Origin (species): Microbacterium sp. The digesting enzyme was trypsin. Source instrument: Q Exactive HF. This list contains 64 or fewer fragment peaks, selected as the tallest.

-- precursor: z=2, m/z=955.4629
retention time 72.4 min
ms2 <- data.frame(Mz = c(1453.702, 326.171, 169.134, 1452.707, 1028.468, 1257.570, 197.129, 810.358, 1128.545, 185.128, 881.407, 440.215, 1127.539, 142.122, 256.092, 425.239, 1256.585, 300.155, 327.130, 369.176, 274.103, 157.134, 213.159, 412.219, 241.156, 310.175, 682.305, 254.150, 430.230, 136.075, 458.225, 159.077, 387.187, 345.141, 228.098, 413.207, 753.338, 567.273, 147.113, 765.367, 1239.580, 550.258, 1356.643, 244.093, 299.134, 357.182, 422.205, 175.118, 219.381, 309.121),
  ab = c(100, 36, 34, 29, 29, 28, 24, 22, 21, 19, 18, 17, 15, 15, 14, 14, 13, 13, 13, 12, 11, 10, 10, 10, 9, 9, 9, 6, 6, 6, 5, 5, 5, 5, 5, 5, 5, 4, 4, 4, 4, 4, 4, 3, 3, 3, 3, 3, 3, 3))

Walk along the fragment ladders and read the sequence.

Neutral precursor mass: 1908.911 Da, from m/z 955.4629 at charge 2+.

y series, reading in from the C-terminus, initial value water plus a proton (19.018):
y1 147.113: +128.095 = K
y2 310.175: +163.062 = Y
y4 567.273: +257.098 = a mass that would fit A + W, or C(+57.02) + P, or E + Q
y5 682.305: +115.032 = D
y6 753.338: +71.033 = A
y7 810.358: +57.020 = G
y8 881.407: +71.049 = A
y9 1028.468: +147.061 = F
y10 1127.539: +99.071 = V
y11 1256.585: +129.046 = E
y13 1452.707: +196.122 = a mass that would fit P + V
Final y -> MH+: 457.21 = an unresolved gap

b-ion ladder, read starting at the N-terminus, from a single proton (1.007):
b2 185.128: +184.121 = a mass that would fit A + L/I
b3 300.155: +115.027 = D
b4 357.182: +57.027 = G
b5 458.225: +101.043 = T

Sequence with mass gaps: [gap 184.121]DGT[gap 196.122]EVFAGAD[gap 257.098]YK.

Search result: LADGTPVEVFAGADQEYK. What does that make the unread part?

184.121: LA, 184.121 by calculation
196.122: PV, 196.121 by calculation
257.098: QE, 257.101 by calculation
Peptide mass: 1908.911 Da (calculated).

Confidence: 99%
Ions assigned:
  136.08 imm. Y
  147.11 y1
  157.13 a2
  159.08 int GT
  169.13 int PV-CO
  185.13 b2
  197.13 int PV
  244.09 int DQ
  256.09 int DGT-H2O
  274.10 int DGT
  300.16 b3
  310.18 y2
  326.17 int PVE
  345.14 int ADGT
  357.18 b4
  425.24 int PVEV
  430.23 a5
  440.22 b5-H2O
  458.23 b5
  550.26 y4-NH3
  567.27 y4
  682.31 y5
  753.34 y6
  765.37 b8-H2O
  810.36 y7
  881.41 y8
  1028.47 y9
  1127.54 y10
  1128.55 y10 M+1
  1256.59 y11
  1452.71 y13
  1453.70 b15-H2O